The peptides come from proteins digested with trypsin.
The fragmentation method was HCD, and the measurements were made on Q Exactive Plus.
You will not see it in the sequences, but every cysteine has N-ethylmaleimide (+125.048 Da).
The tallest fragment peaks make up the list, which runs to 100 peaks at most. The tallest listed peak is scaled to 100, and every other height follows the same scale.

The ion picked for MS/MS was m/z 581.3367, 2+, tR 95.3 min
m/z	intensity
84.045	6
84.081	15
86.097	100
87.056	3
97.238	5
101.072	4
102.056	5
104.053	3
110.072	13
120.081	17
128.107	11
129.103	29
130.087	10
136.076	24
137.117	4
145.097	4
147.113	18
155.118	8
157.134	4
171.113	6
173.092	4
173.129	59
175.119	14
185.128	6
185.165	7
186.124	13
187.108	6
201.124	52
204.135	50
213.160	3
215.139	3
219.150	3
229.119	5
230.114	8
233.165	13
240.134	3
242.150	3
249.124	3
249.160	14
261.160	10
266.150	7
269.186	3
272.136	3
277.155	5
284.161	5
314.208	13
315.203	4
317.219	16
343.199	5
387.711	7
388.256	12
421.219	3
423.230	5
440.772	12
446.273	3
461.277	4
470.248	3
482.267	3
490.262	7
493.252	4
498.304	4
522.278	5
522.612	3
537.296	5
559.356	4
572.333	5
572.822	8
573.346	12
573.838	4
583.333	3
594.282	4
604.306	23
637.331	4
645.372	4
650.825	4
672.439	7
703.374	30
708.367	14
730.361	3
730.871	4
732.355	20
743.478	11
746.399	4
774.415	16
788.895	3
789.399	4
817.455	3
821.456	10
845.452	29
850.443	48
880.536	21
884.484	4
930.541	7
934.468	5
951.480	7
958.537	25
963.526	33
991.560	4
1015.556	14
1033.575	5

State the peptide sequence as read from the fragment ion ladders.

Precursor m/z 581.3367 at 2+ works out to 1160.659 Da neutral mass.

The y series goes from the C-terminus, and its starting value is water plus a proton (19.018):
y1 147.113: +128.095 = K
y2 204.135: +57.022 = G
y3 317.219: +113.084 = L/I
y4 388.256: +71.037 = A
End of the y ladder to MH+: 773.41 = a gap (residues unknown)

Take a proton (1.007) as the start and read the b series from the N-terminus:
b2 272.136: +271.129 = a mass that would fit D + R
b4 498.304: +226.168 = perhaps L/I + L/I
b5 645.372: +147.068 = F
b6 774.415: +129.043 = E
b7 845.452: +71.037 = A
b8 958.537: +113.085 = L/I
b9 1015.556: +57.019 = G
The gap from the last b ion to the whole peptide (MH+, less water) is 128.10, which corresponds to K

Together the steps give (271.129 Da)(226.168 Da)FEALGK, with each open stretch written as its mass. I and L are not distinguished.

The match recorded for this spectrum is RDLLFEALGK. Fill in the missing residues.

Gap 271.129 -> RD (271.128)
Gap 226.168 -> LL (226.168)
Calculated mass 1160.655 Da; observed 1160.659 Da.

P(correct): 99%
Ion assignments:
86.097,Imm-L/I
204.135,y2
129.103,y1-H2O
845.452,b7
958.537,b8
147.113,y1
120.081,Imm-F
774.415,b6
317.219,y3
84.081,Imm-K-NH3
1015.556,b9
186.124,y2-H2O
388.256,y4
130.087,y1-NH3
572.822,precursor-NH3^2
930.541,a8
387.711,b6^2
187.108,y2-NH3
84.045,Imm-E-H2O
102.056,Imm-E
423.230,b7^2
572.333,precursor-H2O^2
645.372,b5
498.304,b4
272.136,b2
817.455,a7
242.150,internal-ALG